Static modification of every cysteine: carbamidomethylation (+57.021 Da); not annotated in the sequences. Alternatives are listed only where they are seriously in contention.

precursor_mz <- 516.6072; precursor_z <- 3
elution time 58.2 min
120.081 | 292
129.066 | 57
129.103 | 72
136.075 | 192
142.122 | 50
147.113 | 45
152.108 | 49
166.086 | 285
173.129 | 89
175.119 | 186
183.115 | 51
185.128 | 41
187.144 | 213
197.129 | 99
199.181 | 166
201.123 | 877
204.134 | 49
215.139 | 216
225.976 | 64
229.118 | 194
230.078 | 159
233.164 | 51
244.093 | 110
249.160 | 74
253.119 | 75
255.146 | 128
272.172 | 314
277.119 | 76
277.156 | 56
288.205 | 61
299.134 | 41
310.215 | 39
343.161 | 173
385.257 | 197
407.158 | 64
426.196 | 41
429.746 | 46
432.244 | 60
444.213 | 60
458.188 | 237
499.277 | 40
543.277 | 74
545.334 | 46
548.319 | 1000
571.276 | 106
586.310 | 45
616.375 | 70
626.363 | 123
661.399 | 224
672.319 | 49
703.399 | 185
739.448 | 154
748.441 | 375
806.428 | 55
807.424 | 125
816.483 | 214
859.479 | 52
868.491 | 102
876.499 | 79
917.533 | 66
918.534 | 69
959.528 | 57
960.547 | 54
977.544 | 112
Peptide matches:
  DINDITQSIYIPR (0.99)
Modifications: none; Molecular formula: C68H110N18O23; Intensity explained: 57%; Backbone bonds with an ion: 11 of 12; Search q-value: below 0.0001; Measured neutral mass: 1546.800 Da
Fragment matches:
120.081 | 292 n/a
129.066 | 57 n/a
129.103 | 72 n/a
136.075 | 192 immonium Y
142.122 | 50 n/a
147.113 | 45 n/a
152.108 | 49 n/a
166.086 | 285 n/a
173.129 | 89 n/a
175.119 | 186 y1
183.115 | 51 n/a
185.128 | 41 n/a
187.144 | 213 n/a
197.129 | 99 n/a
199.181 | 166 n/a
201.123 | 877 a2
204.134 | 49 n/a
215.139 | 216 n/a
225.976 | 64 n/a
229.118 | 194 b2
230.078 | 159 ND internal
233.164 | 51 n/a
244.093 | 110 n/a
249.160 | 74 IY-CO internal
253.119 | 75 n/a
255.146 | 128 y2-NH3
272.172 | 314 y2
277.119 | 76 n/a
277.156 | 56 IY internal
288.205 | 61 n/a
299.134 | 41 n/a
310.215 | 39 n/a
343.161 | 173 b3
385.257 | 197 y3
407.158 | 64 n/a
426.196 | 41 n/a
429.746 | 46 y7-H2O++
432.244 | 60 n/a
444.213 | 60 NDIT internal
458.188 | 237 b4
499.277 | 40 n/a
543.277 | 74 a5
545.334 | 46 n/a
548.319 | 1000 y4
571.276 | 106 b5
586.310 | 45 n/a
616.375 | 70 n/a
626.363 | 123 n/a
661.399 | 224 y5
672.319 | 49 b6
703.399 | 185 n/a
739.448 | 154 n/a
748.441 | 375 y6
806.428 | 55 n/a
807.424 | 125 n/a
816.483 | 214 n/a
859.479 | 52 y7-NH3
868.491 | 102 n/a
876.499 | 79 y7
917.533 | 66 n/a
918.534 | 69 n/a
959.528 | 57 y8-H2O
960.547 | 54 n/a
977.544 | 112 y8
Probable second peptide in the scan: LTLSALLDGK/2 at m/z 515.81, with y1 147.11, y2 204.13, b2 215.14, y4 432.24, y5 545.33, y7 703.40, y8 816.48, y9 917.53

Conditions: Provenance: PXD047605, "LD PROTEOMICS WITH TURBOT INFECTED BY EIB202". The sample originates from Scophthalmus maximus. Sample details: material: liver lipid droplets; time: 48 hours post-injection; treatment: PBS injection (control). The proteins were cleaved with trypsin. Spectra were acquired by HCD fragmentation; the instrument was Q Exactive HF.